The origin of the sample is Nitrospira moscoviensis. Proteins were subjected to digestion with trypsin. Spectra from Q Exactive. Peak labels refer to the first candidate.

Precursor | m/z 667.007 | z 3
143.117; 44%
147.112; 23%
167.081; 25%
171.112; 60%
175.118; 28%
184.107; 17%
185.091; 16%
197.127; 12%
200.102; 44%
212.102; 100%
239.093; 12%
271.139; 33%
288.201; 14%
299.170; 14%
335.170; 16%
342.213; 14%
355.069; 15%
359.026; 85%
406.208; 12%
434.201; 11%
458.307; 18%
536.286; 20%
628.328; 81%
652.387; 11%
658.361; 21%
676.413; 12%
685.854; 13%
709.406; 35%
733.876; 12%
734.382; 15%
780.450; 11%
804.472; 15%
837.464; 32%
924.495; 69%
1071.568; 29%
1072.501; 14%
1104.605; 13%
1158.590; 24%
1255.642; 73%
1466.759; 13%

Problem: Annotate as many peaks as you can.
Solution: y1 (175.118); y2 (288.201); y4 (458.307); y6 (652.387); y7 (709.406); y8 (780.450); y9 (837.464); y10 (924.495); y11 (1071.568); y11(2+) (536.286); y12 (1158.590); y13 (1255.642); y13(2+) (628.328); y15(2+) (733.876); b2 (171.112); b4 (299.170); a2 (143.117); internal-PS-H2O (167.081); internal-PN-CO (184.107); internal-PS (185.091); internal-AAG (200.102); internal-PN (212.102); internal-AAGA (271.139); y15(2+) M+1 (734.382)

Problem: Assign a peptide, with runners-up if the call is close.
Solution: VAAGAYPNPSFSGAGGHGILR - 0.99